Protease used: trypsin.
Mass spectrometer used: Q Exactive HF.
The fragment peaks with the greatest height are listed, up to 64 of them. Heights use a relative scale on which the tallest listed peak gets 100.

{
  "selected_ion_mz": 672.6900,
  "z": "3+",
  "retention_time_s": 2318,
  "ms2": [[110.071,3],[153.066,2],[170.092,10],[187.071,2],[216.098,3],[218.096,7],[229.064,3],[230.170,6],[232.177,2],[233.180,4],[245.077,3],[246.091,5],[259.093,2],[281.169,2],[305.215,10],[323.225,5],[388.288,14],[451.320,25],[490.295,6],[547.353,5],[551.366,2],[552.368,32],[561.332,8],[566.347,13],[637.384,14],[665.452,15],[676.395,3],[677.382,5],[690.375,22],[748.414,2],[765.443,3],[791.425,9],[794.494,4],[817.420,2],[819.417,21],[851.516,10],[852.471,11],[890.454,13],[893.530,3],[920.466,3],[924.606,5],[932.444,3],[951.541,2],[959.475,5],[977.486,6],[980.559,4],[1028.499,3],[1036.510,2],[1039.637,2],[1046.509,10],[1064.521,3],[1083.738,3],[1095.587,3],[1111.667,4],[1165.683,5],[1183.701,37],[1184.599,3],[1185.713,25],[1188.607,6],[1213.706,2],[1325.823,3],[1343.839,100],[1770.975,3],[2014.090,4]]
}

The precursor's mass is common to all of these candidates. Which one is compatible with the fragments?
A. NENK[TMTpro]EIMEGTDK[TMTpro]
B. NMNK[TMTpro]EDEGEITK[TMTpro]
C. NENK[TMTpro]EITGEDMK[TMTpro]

B: NMNK[TMTpro]EDEGEITK[TMTpro]. Counting the matched b and y ions gives 2 for A, 10 for B and 1 for C.

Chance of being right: 99%
Assigned peaks: 451.320 = y1, 552.368 = y2, 665.452 = y3, 794.494 = y4, 851.516 = y5, 980.559 = y6, 1095.587 = y7, 1770.975 = y10, 246.091 = b2, 1036.510 = b6, 229.064 = b2-NH3, 218.096 = a2, 676.395 = internal NK[TMTpro]E, 677.382 = internal K[TMTpro]ED, 791.425 = internal NK[TMTpro]ED, 305.215 = cleaved tag